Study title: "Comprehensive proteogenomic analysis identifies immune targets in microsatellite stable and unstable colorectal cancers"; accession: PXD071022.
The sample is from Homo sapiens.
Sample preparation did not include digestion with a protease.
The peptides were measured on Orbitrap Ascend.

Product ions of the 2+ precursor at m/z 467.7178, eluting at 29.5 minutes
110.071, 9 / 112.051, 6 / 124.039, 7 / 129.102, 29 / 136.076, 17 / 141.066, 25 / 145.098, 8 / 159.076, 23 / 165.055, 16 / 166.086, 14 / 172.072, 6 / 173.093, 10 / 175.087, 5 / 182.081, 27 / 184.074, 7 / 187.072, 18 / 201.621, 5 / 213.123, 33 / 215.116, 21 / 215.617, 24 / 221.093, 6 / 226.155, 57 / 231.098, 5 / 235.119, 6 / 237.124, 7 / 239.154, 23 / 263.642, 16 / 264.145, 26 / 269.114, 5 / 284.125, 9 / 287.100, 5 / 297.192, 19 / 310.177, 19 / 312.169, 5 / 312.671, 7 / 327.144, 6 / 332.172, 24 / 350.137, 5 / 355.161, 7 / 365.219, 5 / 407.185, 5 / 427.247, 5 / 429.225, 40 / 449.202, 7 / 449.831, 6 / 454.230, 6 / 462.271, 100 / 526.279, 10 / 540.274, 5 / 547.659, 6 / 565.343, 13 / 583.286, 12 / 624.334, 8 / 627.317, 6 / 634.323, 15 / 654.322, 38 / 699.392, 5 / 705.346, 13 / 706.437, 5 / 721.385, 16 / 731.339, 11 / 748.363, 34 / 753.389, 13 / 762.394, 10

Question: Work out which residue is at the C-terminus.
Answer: That is phenylalanine (F).

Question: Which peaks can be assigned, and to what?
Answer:
a2: 159.076
y1: 166.086
b2: 187.072
y2: 237.124
NGD internal: 287.100
PKA internal: 297.192
y3: 365.219
y4: 462.271
y6: 634.323
y7-17: 731.339
y7: 748.363

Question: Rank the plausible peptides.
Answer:
- GENGDPKAF (prob. 0.99)